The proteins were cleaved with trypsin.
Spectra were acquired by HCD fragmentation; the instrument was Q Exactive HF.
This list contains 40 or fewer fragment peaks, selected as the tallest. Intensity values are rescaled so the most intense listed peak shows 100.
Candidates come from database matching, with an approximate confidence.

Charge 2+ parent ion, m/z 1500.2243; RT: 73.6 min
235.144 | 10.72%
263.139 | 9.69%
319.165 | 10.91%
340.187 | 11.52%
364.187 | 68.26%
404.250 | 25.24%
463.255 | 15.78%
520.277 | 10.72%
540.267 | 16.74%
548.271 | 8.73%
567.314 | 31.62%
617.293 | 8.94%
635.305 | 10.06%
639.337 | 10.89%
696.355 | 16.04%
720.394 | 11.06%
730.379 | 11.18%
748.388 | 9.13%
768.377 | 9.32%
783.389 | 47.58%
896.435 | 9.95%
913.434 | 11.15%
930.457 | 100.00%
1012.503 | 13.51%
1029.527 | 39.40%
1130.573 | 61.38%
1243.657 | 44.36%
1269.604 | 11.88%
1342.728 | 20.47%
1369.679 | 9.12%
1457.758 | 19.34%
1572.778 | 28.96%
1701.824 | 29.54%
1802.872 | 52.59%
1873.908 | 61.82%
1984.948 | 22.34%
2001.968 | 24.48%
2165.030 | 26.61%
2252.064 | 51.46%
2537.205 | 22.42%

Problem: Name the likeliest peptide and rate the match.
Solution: SIYVGN[Deamidated]LSYQATEDDVLTVFSEYGTVK
How sure: confident, 99%

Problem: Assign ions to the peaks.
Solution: 235.144 (YV-CO internal), 263.139 (YV internal), 364.187 (b3+), 404.250 (y4+), 463.255 (b4+), 520.277 (b5+), 567.314 (y5+), 617.293 (b6-H2O+), 635.305 (b6+), 696.355 (y6+), 720.394 (a7+), 730.379 (b7-H2O+), 748.388 (b7+), 783.389 (y7+), 913.434 (y8-NH3+), 930.457 (y8+), 1012.503 (y9-NH3+), 1029.527 (y9+), 1130.573 (y10+), 1243.657 (y11+), 1342.728 (y12+), 1457.758 (y13+), 1572.778 (y14+), 1701.824 (y15+), 1802.872 (y16+), 1873.908 (y17+), 1984.948 (y18-NH3+), 2001.968 (y18+), 2165.030 (y19+), 2252.064 (y20+), 2537.205 (y23+)

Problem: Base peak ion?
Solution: m/z 930.457 is y8+: the last 8 residues (FSEYGTVK), charge 1+.